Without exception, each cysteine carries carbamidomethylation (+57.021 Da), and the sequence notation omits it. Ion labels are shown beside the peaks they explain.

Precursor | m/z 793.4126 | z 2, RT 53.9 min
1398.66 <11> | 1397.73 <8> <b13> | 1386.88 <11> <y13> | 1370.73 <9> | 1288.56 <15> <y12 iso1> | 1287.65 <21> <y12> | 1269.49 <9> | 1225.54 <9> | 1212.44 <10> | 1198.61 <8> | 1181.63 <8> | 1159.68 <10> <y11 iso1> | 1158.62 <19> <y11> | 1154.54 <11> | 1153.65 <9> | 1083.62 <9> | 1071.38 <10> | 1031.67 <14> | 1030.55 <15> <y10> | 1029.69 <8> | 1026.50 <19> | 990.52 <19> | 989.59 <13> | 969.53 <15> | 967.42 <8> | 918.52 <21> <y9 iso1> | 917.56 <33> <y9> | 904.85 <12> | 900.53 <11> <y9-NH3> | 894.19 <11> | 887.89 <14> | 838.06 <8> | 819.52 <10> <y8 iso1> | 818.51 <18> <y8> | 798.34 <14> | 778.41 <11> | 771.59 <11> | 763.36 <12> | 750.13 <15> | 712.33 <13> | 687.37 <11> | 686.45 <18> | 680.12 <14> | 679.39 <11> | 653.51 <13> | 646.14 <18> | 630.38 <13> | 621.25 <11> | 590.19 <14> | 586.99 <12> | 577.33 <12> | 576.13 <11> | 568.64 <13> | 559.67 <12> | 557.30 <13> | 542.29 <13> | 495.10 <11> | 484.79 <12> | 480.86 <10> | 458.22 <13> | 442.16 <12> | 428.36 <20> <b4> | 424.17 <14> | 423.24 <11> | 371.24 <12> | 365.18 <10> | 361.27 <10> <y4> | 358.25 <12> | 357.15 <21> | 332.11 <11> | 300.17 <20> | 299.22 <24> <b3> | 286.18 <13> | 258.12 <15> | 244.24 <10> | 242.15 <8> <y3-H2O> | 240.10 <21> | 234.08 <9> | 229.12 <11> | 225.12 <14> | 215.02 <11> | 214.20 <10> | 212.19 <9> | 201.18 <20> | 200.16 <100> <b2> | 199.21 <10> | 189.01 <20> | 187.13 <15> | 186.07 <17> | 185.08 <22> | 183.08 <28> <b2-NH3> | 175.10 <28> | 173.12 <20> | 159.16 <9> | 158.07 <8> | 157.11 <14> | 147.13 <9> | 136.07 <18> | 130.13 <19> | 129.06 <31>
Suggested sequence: AQVEQIVARDDTALG
Certainty: 99%
Also possible: none
Mods: none
Monoisotopic mass: 1584.8107 Da
Cleavages seen: 8 of 14
Protein's organism: Mycolicibacterium smegmatis
Order not fixed by the main ion series: A1-Q2, A8-D11, T12-A13, L14-G15

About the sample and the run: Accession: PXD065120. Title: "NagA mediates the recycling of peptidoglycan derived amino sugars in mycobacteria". organism=Mycolicibacterium smegmatis. Sample details: material: whole cells; medium: Middlebrook 7H9; time: mid-exponential phase (OD600 0.8); genotype: nagA deletion mutant. The protein sample was treated with trypsin for digestion. Analysis was carried out on Orbitrap Fusion. Fragment tolerance: 0.5 m/z.